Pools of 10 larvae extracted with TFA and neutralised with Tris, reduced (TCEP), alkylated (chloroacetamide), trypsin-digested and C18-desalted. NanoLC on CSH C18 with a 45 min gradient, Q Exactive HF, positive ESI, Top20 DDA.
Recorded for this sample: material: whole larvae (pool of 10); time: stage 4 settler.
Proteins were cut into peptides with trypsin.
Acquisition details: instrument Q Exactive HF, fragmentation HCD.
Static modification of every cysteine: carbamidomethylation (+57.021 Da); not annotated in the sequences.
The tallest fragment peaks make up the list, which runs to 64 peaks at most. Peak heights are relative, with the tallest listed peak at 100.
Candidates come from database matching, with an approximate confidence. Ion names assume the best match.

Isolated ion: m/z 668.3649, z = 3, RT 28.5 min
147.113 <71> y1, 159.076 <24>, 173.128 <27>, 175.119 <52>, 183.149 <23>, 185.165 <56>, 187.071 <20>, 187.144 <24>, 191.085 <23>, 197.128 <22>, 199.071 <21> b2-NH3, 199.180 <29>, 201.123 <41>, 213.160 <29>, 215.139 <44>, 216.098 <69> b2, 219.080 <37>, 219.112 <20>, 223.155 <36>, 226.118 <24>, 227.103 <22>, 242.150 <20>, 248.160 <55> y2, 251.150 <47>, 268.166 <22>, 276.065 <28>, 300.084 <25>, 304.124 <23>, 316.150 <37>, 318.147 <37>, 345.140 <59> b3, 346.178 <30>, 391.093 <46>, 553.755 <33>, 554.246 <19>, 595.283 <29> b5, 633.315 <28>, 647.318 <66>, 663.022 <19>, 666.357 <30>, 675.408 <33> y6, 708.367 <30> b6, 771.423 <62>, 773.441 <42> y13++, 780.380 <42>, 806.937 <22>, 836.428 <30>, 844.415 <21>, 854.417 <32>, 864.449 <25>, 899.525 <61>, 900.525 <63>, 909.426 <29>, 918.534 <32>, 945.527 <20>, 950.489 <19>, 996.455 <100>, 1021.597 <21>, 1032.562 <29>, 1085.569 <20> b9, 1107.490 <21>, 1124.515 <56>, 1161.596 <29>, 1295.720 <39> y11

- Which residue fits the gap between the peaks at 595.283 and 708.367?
  Here the gap is 113.084, a match for leucine or isoleucine (L/I) with its residue mass of 113.084.

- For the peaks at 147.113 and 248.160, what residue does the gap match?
  A residue mass of 101.048, that of threonine (T), matches the observed gap of 101.047.

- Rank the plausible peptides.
  TNEIHIYTLDKNTLVTK [confident, 99%]

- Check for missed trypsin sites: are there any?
  The enzyme failed to cut after K11, giving a count of 1.

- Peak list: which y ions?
  y1, y2, y6, y11 and y13.

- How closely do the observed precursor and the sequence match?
  The theoretical m/z is 668.3651, which gives an error of -0.3 ppm.

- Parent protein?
  Actin-interacting protein 1 (pdam_00020375, A0A3M6URS9, Pocillopora damicornis), residues 435 to 451; the same sequence is also encoded elsewhere (other genes: 1).